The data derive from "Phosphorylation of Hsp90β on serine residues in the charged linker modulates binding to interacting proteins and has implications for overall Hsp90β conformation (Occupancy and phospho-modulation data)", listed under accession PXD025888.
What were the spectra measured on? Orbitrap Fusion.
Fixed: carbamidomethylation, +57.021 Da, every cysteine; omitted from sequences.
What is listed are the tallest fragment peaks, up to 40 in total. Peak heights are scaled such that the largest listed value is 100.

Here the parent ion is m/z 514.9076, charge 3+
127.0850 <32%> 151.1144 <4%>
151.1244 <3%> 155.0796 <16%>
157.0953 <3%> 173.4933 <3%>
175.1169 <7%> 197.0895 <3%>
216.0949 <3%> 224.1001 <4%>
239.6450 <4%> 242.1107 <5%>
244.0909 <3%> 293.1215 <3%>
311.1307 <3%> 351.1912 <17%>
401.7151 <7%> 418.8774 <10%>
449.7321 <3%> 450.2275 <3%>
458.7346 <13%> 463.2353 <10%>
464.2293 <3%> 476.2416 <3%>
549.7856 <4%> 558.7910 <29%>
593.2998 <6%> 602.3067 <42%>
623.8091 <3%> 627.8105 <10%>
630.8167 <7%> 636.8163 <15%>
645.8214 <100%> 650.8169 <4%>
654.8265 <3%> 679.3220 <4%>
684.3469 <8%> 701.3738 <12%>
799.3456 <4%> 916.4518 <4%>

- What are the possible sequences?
  1. GPSSSLNTPGS(+79.97)FRR (very strong)

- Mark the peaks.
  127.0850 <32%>[a2] 151.1144 <4%>[unknown]
151.1244 <3%>[unknown] 155.0796 <16%>[b2]
157.0953 <3%>[unknown] 173.4933 <3%>[unknown]
175.1169 <7%>[y1] 197.0895 <3%>[unknown]
216.0949 <3%>[int(NT)] 224.1001 <4%>[b3-H2O]
239.6450 <4%>[y3 2+] 242.1107 <5%>[b3]
244.0909 <3%>[unknown] 293.1215 <3%>[unknown]
311.1307 <3%>[b4-H2O] 351.1912 <17%>[y6-H3PO4 2+]
401.7151 <7%>[y7-H3PO4 2+] 418.8774 <10%>[unknown]
449.7321 <3%>[unknown] 450.2275 <3%>[unknown]
458.7346 <13%>[y8-H3PO4 2+] 463.2353 <10%>[unknown]
464.2293 <3%>[unknown] 476.2416 <3%>[unknown]
549.7856 <4%>[unknown] 558.7910 <29%>[y10-H3PO4 2+]
593.2998 <6%>[unknown] 602.3067 <42%>[y11-H3PO4 2+]
623.8091 <3%>[unknown] 627.8105 <10%>[unknown]
630.8167 <7%>[unknown] 636.8163 <15%>[unknown]
645.8214 <100%>[y12-H3PO4 2+] 650.8169 <4%>[unknown]
654.8265 <3%>[unknown] 679.3220 <4%>[unknown]
684.3469 <8%>[unknown] 701.3738 <12%>[y6-H3PO4]
799.3456 <4%>[y6] 916.4518 <4%>[unknown]

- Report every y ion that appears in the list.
  y1, y3 and y6.

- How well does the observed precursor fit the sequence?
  +1.4 ppm, based on a calculated m/z of 514.9069.